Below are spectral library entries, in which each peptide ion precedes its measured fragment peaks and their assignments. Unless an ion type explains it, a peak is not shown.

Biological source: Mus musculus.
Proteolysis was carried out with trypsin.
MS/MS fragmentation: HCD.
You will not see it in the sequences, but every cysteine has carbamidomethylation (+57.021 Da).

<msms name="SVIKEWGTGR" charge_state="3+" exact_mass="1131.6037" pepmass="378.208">
<peak_list>
  <pt productMz="112.0873" I="11" ion="imm R-17"/>
  <pt productMz="158.0923" I="25" ion="y1-17"/>
  <pt productMz="159.0760" I="11" ion="GT internal"/>
  <pt productMz="159.0922" I="30" ion="imm W"/>
  <pt productMz="159.1128" I="999" ion="a2"/>
  <pt productMz="175.1190" I="51" ion="y1"/>
  <pt productMz="187.1077" I="113" ion="b2"/>
  <pt productMz="215.1137" I="23" ion="y2-17"/>
  <pt productMz="232.1402" I="43" ion="y2"/>
  <pt productMz="242.1861" I="67" ion="IK internal"/>
  <pt productMz="316.1615" I="14" ion="y3-17"/>
  <pt productMz="333.1882" I="47" ion="y3"/>
  <pt productMz="353.2184" I="11" ion="IKE-18 internal"/>
  <pt productMz="371.2281" I="57" ion="IKE internal"/>
  <pt productMz="372.1984" I="11" ion="y4-18"/>
  <pt productMz="373.1826" I="17" ion="y4-17"/>
  <pt productMz="390.2093" I="175" ion="y4"/>
  <pt productMz="408.2122" I="20" ion="y7-18^2"/>
  <pt productMz="408.7043" I="36" ion="y7-17^2"/>
  <pt productMz="417.2163" I="169" ion="y7^2"/>
  <pt productMz="444.2230" I="11" ion="KEW internal"/>
  <pt productMz="464.7546" I="14" ion="y8-18^2"/>
  <pt productMz="473.7589" I="50" ion="y8^2"/>
  <pt productMz="558.2786" I="19" ion="y5-18"/>
  <pt productMz="576.2887" I="272" ion="y5"/>
  <pt productMz="687.3209" I="101" ion="y6-18"/>
  <pt productMz="705.3311" I="435" ion="y6"/>
  <pt productMz="833.4263" I="54" ion="y7"/>
</peak_list>
</msms>
P(correct): 0.99

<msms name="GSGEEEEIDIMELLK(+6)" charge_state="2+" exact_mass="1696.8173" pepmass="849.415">
<peak_list>
  <pt productMz="102.0552" I="280" ion="imm E"/>
  <pt productMz="104.0532" I="101" ion="imm M"/>
  <pt productMz="127.0502" I="132" ion="b2-18"/>
  <pt productMz="135.1223" I="334" ion="y1-18"/>
  <pt productMz="136.1061" I="176" ion="y1-17"/>
  <pt productMz="145.0607" I="197" ion="b2"/>
  <pt productMz="153.1325" I="341" ion="y1"/>
  <pt productMz="159.0762" I="183" ion="GE-28 internal"/>
  <pt productMz="184.0714" I="486" ion="b3-18"/>
  <pt productMz="187.0709" I="999" ion="GE internal"/>
  <pt productMz="201.1226" I="138" ion="ID-28 internal"/>
  <pt productMz="229.1182" I="176" ion="ID internal"/>
  <pt productMz="241.0814" I="341" ion="EE-18 internal"/>
  <pt productMz="243.1333" I="198" ion="EI internal"/>
  <pt productMz="256.0927" I="148" ion="SGE-18 internal"/>
  <pt productMz="259.0921" I="434" ion="EE internal"/>
  <pt productMz="261.0898" I="186" ion="ME internal"/>
  <pt productMz="266.2165" I="361" ion="y2"/>
  <pt productMz="274.1027" I="212" ion="SGE internal"/>
  <pt productMz="298.1034" I="153" ion="GEE-18 internal"/>
  <pt productMz="303.1292" I="210" ion="a4"/>
  <pt productMz="313.1135" I="310" ion="b4-18"/>
  <pt productMz="316.1131" I="268" ion="GEE internal"/>
  <pt productMz="331.1239" I="216" ion="b4"/>
  <pt productMz="370.1237" I="147" ion="EEE-18 internal"/>
  <pt productMz="374.1736" I="250" ion="IME internal"/>
  <pt productMz="379.3002" I="347" ion="y3"/>
  <pt productMz="388.1336" I="153" ion="EEE internal"/>
  <pt productMz="442.1571" I="205" ion="b5-18"/>
  <pt productMz="487.2565" I="115" ion="IMEL internal"/>
  <pt productMz="489.2008" I="277" ion="DIME internal"/>
  <pt productMz="508.3440" I="305" ion="y4"/>
  <pt productMz="571.1978" I="194" ion="b6-18"/>
  <pt productMz="639.3833" I="570" ion="y5"/>
  <pt productMz="752.4672" I="391" ion="y6"/>
  <pt productMz="867.4935" I="795" ion="y7"/>
  <pt productMz="980.5780" I="532" ion="y8"/>
  <pt productMz="1109.6182" I="588" ion="y9"/>
  <pt productMz="1238.6617" I="441" ion="y10"/>
  <pt productMz="1367.7047" I="244" ion="y11"/>
</peak_list>
</msms>
P(correct): 0.99

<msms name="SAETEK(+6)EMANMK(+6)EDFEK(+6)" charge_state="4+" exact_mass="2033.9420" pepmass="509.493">
<peak_list>
  <pt productMz="102.0553" I="261" ion="imm E"/>
  <pt productMz="104.0531" I="126" ion="imm M"/>
  <pt productMz="120.0808" I="179" ion="imm F"/>
  <pt productMz="131.0814" I="999" ion="a2"/>
  <pt productMz="135.1222" I="801" ion="y1-18"/>
  <pt productMz="136.1062" I="236" ion="y1-17"/>
  <pt productMz="153.1327" I="325" ion="y1"/>
  <pt productMz="159.0762" I="342" ion="b2"/>
  <pt productMz="264.1646" I="120" ion="y2-18"/>
  <pt productMz="282.1752" I="47" ion="y2"/>
  <pt productMz="429.2429" I="107" ion="y3"/>
  <pt productMz="526.7591" I="55" ion="y8^2"/>
  <pt productMz="544.2682" I="67" ion="y4"/>
  <pt productMz="562.2775" I="68" ion="y9^2"/>
  <pt productMz="583.2827" I="61" ion="y14^3"/>
  <pt productMz="626.2958" I="61" ion="y15^3"/>
  <pt productMz="627.7980" I="53" ion="y10^2"/>
  <pt productMz="655.2993" I="69" ion="y5-18"/>
  <pt productMz="673.3129" I="166" ion="y5"/>
  <pt productMz="692.3163" I="64" ion="y11^2"/>
  <pt productMz="759.3739" I="93" ion="y12^2"/>
  <pt productMz="807.4292" I="128" ion="y6"/>
  <pt productMz="938.4683" I="49" ion="y7"/>
</peak_list>
</msms>
P(correct): 0.99

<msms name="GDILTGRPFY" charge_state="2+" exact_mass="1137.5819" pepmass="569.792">
<peak_list>
  <pt productMz="120.0808" I="607" ion="imm F"/>
  <pt productMz="136.0755" I="401" ion="imm Y"/>
  <pt productMz="173.0553" I="91" ion="b2"/>
  <pt productMz="182.0811" I="90" ion="y1"/>
  <pt productMz="258.1445" I="115" ion="a3"/>
  <pt productMz="286.1392" I="526" ion="b3"/>
  <pt productMz="315.1773" I="148" ion="TGR internal"/>
  <pt productMz="426.2013" I="162" ion="y3"/>
  <pt productMz="428.2617" I="117" ion="LTGR internal"/>
  <pt productMz="639.3237" I="472" ion="y5"/>
  <pt productMz="740.3712" I="999" ion="y6"/>
  <pt productMz="835.4468" I="82" ion="y7-18"/>
  <pt productMz="853.4552" I="573" ion="y7"/>
</peak_list>
</msms>
P(correct): 0.90